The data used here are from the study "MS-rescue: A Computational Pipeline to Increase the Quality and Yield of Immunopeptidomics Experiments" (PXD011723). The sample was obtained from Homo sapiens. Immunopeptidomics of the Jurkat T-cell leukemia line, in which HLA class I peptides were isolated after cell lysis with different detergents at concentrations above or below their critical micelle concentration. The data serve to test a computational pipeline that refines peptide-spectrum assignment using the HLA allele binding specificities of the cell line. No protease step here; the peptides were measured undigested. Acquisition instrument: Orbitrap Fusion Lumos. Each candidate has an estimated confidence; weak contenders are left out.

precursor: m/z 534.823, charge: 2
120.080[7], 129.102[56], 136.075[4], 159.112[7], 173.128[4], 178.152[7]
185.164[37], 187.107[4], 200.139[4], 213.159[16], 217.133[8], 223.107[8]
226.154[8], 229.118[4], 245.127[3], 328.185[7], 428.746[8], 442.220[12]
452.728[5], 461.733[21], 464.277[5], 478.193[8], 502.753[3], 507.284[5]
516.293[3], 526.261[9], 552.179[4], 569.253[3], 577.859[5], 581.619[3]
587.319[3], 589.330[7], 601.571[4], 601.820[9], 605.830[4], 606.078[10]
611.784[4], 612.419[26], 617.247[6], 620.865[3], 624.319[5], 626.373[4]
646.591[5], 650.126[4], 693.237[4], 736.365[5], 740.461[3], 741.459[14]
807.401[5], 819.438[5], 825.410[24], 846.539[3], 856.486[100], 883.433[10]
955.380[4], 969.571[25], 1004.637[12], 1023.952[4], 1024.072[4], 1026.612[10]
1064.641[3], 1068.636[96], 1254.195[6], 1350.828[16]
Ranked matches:
1) VIDEPVRLK (confidence 98%)
PTMs: none
Molecular formula: C48H85N13O14
Intensity explained: 53%
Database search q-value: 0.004
Protein: Proliferation marker protein Ki-67 (MKI67, P46013)
Order not fixed by the main ion series: P5-K9
Marked peaks: y5 = 612.42, y6 = 741.46, y7 = 856.49, y7²⁺ = 428.75, y8 = 969.57, b2 = 213.16, b3 = 328.19, y1-H2O = 129.10, a2 = 185.16, precursor = 1068.64